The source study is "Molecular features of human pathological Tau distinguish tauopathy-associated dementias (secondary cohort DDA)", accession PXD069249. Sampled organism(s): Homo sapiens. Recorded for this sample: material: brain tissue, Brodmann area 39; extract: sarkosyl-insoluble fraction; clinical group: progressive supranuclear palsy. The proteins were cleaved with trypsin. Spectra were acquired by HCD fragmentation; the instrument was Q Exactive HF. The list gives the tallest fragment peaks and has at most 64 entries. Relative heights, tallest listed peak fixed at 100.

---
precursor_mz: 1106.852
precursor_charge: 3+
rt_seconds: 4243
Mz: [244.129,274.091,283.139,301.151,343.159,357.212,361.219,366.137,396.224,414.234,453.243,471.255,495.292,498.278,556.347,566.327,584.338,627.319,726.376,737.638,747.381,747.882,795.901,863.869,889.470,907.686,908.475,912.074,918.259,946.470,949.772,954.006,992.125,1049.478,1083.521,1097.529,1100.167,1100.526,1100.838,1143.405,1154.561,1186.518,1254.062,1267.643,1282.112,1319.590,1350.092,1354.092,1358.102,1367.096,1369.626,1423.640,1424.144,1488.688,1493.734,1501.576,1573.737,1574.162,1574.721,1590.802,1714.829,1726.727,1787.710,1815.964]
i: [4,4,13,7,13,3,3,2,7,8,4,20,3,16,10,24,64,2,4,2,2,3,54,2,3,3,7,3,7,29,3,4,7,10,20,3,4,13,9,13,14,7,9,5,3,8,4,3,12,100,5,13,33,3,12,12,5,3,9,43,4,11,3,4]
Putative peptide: AVGDKLPECEADDGCPKPPEIAHGYVEHSVR (very high, 99%)
Formula: C142H220N40O48S2
Calculated mass: 3317.5445 Da
Backbone bonds with an ion: 17 of 30
From protein: Haptoglobin (HP, P00738)
Species: Homo sapiens
Observed mass: 3317.534 Da
Identified fragments:
244.129,internal DK
301.151,internal GDK
343.159,b4
357.212,internal DKL
361.219,y3
414.234,internal GDKL
453.243,b5-H2O
471.255,b5
498.278,y4
556.347,a6
566.327,b6-H2O
584.338,b6
627.319,y5
726.376,y6
747.381,y13++
747.882,y13++ M+1
795.901,y14++
889.470,y7
908.475,y16++
946.470,y8
1083.521,y9
1100.838,parent-H2O+++
1154.561,y10
1267.643,y11
1319.590,y24++
1488.688,y27++
1493.734,y13
1574.721,y29++
1590.802,y14
1815.964,y16